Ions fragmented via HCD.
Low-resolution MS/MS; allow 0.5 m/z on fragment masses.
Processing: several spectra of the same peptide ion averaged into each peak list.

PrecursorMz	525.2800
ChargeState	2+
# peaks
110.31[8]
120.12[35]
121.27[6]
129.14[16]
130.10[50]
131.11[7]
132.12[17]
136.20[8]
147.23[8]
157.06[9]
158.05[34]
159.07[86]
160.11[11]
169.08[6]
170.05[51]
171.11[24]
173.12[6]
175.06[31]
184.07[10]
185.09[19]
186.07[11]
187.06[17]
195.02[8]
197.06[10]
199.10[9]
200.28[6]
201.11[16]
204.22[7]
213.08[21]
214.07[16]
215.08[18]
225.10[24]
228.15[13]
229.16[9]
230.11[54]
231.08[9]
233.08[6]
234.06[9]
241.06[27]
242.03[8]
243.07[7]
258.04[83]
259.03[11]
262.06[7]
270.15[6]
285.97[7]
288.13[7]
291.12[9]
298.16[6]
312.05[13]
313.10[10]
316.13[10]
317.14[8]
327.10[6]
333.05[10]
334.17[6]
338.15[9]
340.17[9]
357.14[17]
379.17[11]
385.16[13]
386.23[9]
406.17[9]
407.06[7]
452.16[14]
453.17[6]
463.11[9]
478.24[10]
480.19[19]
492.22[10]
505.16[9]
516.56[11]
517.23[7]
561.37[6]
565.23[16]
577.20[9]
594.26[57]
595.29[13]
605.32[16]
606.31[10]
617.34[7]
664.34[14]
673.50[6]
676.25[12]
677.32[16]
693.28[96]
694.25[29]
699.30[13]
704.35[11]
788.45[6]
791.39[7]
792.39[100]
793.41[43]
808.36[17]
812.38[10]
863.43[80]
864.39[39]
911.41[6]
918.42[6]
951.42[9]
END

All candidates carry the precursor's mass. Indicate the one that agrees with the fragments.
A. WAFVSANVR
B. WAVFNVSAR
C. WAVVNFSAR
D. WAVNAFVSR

WAVVNFSAR, listed as C. Series b and y, matched ions: 5 for A, 7 for B, 10 for C and 8 for D.

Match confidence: 99%
Fragment assignments: 792.39 = y7, 693.28 = y6, 258.04 = b2, 863.43 = y8, 594.26 = y5, 230.11 = a2, 793.41 = y7 iso1, 864.39 = y8 iso1, 120.12 = immonium F, 158.05 = y1-NH3, 175.06 = y1, 694.25 = y6 iso1, 480.19 = y4, 357.14 = b3, 699.30 = b6-H2O, 595.29 = y5 iso1, 676.25 = y6-NH3, 333.05 = y3, 316.13 = y3-NH3, 577.20 = y5-NH3, 157.06 = y1-H2O